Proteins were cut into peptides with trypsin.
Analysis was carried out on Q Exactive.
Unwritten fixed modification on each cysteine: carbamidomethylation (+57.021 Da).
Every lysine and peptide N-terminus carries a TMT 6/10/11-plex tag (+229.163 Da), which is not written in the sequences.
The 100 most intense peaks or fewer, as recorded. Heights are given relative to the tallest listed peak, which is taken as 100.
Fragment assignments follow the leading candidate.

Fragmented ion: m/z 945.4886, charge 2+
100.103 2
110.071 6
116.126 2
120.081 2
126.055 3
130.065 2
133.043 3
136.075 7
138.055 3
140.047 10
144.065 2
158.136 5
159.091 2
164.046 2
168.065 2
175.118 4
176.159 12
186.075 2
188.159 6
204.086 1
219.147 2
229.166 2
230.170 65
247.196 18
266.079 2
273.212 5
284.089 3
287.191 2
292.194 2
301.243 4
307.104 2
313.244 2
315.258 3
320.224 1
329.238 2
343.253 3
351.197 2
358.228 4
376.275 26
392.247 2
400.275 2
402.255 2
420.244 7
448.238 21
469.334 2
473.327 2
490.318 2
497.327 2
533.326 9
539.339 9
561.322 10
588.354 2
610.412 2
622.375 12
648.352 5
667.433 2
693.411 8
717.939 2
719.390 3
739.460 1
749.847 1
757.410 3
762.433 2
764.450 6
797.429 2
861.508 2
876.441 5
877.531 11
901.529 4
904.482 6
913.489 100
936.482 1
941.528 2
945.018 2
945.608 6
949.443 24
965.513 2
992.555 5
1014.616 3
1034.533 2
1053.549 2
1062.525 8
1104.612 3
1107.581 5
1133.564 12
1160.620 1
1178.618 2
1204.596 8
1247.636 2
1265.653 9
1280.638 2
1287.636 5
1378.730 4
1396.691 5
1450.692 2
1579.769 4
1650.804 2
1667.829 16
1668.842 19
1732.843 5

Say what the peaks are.
  136.075 imm(Y)
  159.091 imm(W)
  230.170 cleaved tag
  376.275 y1
  420.244 a1
  448.238 b1
  533.326 a2
  539.339 y2
  561.322 b2
  622.375 y3-CH4SO
  648.352 b3
  693.411 y4-CH4SO
  719.390 b4
  757.410 y4
  764.450 y5-CH4SO
  877.531 y6-CH4SO
  913.489 precursor-CH4SO^2
  936.482 precursor-H2O^2
  941.528 y6
  949.443 b6
  992.555 y7-CH4SO
  1034.533 a7
  1062.525 b7
  1107.581 y8-CH4SO
  1133.564 b8
  1178.618 y9-CH4SO
  1204.596 b9
  1265.653 y10-CH4SO
  1287.636 b10-CH4SO
  1378.730 y11-CH4SO
  1450.692 b11-CH4SO

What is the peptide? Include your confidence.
{"W(diox)ISADDLAAM(ox)YK": "90%"}

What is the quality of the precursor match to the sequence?
A theoretical m/z of 945.4896 puts the error at -1.1 ppm.

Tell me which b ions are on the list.
b1, b2, b3, b4, b6, b7, b8 and b9.